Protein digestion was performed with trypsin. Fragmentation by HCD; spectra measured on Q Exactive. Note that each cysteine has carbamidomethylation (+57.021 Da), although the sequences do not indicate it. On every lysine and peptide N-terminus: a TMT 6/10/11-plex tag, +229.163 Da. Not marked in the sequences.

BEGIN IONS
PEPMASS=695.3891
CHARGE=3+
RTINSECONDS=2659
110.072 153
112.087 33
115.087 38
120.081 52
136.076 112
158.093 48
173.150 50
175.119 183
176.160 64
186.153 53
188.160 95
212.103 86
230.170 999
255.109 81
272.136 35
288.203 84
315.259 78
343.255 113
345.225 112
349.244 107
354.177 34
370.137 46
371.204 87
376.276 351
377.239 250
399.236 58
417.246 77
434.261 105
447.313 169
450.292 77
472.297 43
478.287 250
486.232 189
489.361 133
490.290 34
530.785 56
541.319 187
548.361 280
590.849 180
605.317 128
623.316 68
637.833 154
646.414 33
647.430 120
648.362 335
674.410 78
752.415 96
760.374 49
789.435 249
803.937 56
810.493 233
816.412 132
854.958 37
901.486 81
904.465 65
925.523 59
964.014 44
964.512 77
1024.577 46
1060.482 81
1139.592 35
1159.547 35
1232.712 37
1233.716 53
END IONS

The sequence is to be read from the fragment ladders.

Precursor neutral mass is 2083.145 Da (m/z 695.3891, charge state 3+).

y series, reading in from the C-terminus, initial value water plus a proton (19.018):
y1 376.276: +357.258 = K(+229.16)
y2 447.313: +71.037 = A
y3 548.361: +101.048 = T
y4 647.430: +99.069 = V
y5 810.493: +163.063 = Y
y6 925.523: +115.030 = D
Spacing between the final y ion and MH+: 1158.63 = an unresolved gap

The b ions, taken from the N-terminus, build up from a proton (1.007):
b1 377.239: +376.232 = F with the terminal +229.16
b2 478.287: +101.048 = T
b4 674.410: +196.123 = a gap that fits P + V (order open)
b5 789.435: +115.025 = D
b6 904.465: +115.030 = D

The complement of y 925.523 lies 255.17 from b 904.465: a gap that fits R + V (order open)

That gives FT[196.123 Da]DD[255.17 Da]DYVTAK; these steps do not settle the rest.

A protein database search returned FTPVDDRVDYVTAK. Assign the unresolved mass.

196.123: PV, 196.121 by calculation
255.17: RV, 255.170 by calculation
Peptide mass: 2083.136 Da (calculated).

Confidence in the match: 99%
Assigned peaks:
m/z 230.17: intact tag
m/z 376.28: y1
m/z 648.36: y9(2+)
m/z 548.36: y3
m/z 377.24: b1
m/z 478.29: b2
m/z 789.44: b5
m/z 810.49: y5
m/z 486.23: int. VDDR
m/z 590.85: y8(2+)
m/z 447.31: y2
m/z 637.83: b9(2+)
m/z 647.43: y4
m/z 136.08: imm Y
m/z 349.24: a1
m/z 371.20: int. DRV
m/z 674.41: b4
m/z 450.29: a2
m/z 904.47: b6
m/z 925.52: y6
m/z 803.94: y12(2+)
m/z 530.79: b7(2+)
m/z 120.08: imm F
m/z 272.14: int. DR
m/z 646.41: a4
m/z 112.09: imm R-17